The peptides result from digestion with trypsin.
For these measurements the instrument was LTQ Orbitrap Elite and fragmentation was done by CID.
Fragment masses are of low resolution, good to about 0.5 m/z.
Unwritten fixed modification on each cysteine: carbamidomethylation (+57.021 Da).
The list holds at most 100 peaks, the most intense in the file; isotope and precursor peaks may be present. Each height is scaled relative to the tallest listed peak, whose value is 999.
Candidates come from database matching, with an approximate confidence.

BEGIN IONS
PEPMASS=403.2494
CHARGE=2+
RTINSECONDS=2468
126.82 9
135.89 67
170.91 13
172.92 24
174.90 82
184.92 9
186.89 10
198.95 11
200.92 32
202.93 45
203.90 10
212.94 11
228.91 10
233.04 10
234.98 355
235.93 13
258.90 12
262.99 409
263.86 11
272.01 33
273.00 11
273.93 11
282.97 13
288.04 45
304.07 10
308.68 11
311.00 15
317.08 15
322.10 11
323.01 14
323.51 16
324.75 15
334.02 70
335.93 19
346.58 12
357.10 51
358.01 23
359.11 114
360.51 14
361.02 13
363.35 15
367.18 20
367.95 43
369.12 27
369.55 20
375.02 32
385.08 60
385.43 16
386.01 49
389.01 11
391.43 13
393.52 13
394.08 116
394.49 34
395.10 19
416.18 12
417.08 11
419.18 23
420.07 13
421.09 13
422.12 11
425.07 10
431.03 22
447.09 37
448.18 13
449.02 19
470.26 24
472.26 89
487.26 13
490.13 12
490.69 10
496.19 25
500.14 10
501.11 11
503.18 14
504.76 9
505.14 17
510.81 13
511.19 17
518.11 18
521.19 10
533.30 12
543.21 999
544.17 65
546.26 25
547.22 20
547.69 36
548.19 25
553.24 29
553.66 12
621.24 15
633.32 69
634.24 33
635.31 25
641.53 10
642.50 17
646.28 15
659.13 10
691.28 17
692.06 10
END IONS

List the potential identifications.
{"YVALAIR": "95%", "YVALALR": "5%"}
These differ only by I and L, which have the same mass.

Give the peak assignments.
543.21  y5+
262.99  b2+
234.98  a2+
394.08  precursor-H2O++
359.11  y3+
472.26  y4+
174.90  y1+
334.02  b3+
544.17  y5+ isotope
288.04  y2+
447.09  b4+
272.01  y5++
419.18  a4+
448.18  b4+ isotope

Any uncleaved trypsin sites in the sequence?
Zero missed sites.

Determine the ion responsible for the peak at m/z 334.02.
That's b3+ at m/z 334.02, in other words the first 3 residues (YVA), charge 1+.

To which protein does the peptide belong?
Alpha/beta hydrolase (A4U53_19285, A0A179BUL7, Rhizobium leguminosarum), residues 84 to 90; the same sequence is also encoded elsewhere (other genes: 24).